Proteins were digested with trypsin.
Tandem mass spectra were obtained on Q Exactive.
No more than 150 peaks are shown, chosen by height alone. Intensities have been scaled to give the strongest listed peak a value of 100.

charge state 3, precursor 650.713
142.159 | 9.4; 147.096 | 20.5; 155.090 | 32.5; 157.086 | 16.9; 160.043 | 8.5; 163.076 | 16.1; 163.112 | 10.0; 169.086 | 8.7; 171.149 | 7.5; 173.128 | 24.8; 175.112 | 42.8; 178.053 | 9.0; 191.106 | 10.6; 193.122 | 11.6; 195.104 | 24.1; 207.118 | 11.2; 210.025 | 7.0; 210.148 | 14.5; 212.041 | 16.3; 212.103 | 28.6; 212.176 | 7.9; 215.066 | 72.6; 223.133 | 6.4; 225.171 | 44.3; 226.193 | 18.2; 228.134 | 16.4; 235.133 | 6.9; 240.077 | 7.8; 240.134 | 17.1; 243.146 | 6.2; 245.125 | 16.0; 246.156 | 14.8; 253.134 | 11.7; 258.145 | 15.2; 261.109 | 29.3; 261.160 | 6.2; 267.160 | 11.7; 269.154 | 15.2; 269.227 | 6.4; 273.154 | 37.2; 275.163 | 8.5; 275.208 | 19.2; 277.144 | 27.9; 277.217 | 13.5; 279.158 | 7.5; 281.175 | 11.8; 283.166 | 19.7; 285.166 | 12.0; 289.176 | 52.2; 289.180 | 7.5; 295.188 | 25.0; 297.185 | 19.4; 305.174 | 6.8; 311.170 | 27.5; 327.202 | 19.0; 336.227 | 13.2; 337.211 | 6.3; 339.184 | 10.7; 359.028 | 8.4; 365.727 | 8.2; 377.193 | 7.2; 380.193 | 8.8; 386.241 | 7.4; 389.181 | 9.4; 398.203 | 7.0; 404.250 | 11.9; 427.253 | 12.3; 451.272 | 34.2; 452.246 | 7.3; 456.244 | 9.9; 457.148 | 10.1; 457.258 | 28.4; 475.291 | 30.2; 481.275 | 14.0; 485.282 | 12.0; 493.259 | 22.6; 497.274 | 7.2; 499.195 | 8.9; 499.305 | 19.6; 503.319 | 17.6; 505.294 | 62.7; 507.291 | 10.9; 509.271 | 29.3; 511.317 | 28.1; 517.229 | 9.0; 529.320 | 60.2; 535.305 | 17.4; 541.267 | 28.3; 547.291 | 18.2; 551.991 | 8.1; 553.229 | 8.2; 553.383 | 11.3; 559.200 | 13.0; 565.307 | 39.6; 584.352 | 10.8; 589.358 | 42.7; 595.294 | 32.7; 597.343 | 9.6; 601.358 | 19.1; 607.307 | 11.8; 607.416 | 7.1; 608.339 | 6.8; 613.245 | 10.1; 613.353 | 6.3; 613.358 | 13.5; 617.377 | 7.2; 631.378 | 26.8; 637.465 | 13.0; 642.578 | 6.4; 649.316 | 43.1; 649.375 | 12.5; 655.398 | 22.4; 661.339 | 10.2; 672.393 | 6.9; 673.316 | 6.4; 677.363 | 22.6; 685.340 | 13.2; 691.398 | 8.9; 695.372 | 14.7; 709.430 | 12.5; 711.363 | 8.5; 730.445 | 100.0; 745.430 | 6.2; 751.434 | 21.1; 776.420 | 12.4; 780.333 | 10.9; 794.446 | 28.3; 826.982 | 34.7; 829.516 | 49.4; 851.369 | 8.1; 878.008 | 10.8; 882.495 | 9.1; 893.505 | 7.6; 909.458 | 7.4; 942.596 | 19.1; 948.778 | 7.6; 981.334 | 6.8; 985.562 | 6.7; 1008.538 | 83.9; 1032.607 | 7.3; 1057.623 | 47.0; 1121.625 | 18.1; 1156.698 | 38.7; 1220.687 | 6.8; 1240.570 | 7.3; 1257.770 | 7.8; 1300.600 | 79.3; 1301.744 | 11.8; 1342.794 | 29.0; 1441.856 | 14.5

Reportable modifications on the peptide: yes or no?
No.

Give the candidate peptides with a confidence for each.
VPTPNVSVVDLVVQVEKK
Est. probability: 99%

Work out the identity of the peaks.
275.208,y2
404.250,y3
503.319,y4
631.378,y5
730.445,y6
365.727,y6++
829.516,y7
942.596,y8
1057.623,y9
529.320,y9++
1156.698,y10
1342.794,y12
1441.856,y13
826.982,y15++
509.271,b5
608.339,b6
695.372,b7
794.446,b8
893.505,b9
1008.538,b10
1121.625,b11
1220.687,b12
386.241,y3-H2O
677.363,b7-H2O
1301.744,b13-H2O
481.275,a5
311.170,int. PNV
327.202,int. VVQ
398.203,int. PNVS
427.253,int. VVDL
456.244,int. VQVE
497.274,int. PNVSV

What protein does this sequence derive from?
Glyceraldehyde-3-phosphate dehydrogenase (LOC112277549, A0A7I4D6D0, Physcomitrium patens), residues 334 to 351; the same sequence is also encoded elsewhere (other genes: 7).

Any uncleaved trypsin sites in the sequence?
1 missed, following K17.